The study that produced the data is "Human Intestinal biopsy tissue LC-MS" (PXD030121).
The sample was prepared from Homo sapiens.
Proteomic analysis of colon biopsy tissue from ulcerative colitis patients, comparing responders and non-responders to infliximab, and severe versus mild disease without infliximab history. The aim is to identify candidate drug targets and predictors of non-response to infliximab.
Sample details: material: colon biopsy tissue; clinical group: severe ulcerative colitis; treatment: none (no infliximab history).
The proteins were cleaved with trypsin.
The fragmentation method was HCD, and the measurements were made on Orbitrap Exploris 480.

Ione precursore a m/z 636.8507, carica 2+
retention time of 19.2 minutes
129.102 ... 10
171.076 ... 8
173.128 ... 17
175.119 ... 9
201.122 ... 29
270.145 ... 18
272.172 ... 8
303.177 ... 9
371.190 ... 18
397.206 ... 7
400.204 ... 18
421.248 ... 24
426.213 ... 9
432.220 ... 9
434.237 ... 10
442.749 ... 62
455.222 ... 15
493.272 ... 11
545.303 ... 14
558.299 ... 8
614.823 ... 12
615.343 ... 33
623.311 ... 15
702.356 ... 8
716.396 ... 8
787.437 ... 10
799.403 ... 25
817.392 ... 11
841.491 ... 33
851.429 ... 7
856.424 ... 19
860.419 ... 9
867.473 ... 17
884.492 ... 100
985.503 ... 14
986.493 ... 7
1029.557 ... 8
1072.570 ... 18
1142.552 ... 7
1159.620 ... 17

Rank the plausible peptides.
ISSTPAK[Carbamyl]LEQR
Match confidence: 0.90

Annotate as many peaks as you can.
y7: 884.492
y7++: 442.749
b2: 201.122
b8++: 421.248
b3-H2O: 270.145
b4-H2O: 371.190
y9: 1072.570
a2: 173.128
y7-NH3: 867.473
y10: 1159.620
y4: 545.303
y8++: 493.272
y7-NH3++: 434.237
y6: 787.437
y3: 432.220
y2: 303.177
y1: 175.119
y5: 716.396

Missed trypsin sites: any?
No.

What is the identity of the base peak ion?
m/z 884.492 = y7; the last 7 residues (PAKLEQR), charge 1+.

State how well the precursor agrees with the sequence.
The expected m/z is 636.8490, making the error +2.7 ppm.

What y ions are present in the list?
y1, y2, y3, y4, y5, y6, y7, y8, y9 and y10.